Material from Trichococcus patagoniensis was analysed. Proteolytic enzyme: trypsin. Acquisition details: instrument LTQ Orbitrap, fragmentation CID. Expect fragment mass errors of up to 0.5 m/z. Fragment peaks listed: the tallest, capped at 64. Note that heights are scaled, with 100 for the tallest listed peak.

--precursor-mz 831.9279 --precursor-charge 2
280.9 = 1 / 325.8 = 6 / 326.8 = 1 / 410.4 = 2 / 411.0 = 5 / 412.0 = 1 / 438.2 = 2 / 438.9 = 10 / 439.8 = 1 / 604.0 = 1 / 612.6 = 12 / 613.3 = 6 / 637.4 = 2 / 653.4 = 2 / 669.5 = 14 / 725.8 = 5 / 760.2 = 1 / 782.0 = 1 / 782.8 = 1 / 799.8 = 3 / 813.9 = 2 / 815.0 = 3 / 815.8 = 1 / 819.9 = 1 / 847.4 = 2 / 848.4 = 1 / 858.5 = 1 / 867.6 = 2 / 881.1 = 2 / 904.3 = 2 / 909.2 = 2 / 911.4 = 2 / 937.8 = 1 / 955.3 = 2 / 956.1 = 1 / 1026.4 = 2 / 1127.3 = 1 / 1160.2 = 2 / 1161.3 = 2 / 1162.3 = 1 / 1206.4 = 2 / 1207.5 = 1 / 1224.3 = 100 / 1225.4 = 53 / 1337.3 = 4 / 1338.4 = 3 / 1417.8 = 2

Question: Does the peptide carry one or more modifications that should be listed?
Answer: Yep: oxidation on M10 and oxidation on M11.

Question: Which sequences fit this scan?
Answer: VLLIPTDEEM[+15.9949]M[+15.9949]IAR
Conf.: almost certain

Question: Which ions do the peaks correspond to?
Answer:
* 325.8 = b(3)
* 411.0 = a(4)
* 438.9 = b(4)
* 439.8 = b(4) isotope
* 612.6 = y(10) 2+
* 669.5 = y(11) 2+
* 725.8 = y(12) 2+
* 881.1 = b(8)
* 1224.3 = y(10)
* 1225.4 = y(10) isotope
* 1337.3 = y(11)
* 1338.4 = y(11) isotope

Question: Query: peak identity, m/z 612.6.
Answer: The peak at m/z 612.6 is the ion y(10) 2+, which here means the last 10 residues (PTDEEMMIAR), charge 2+.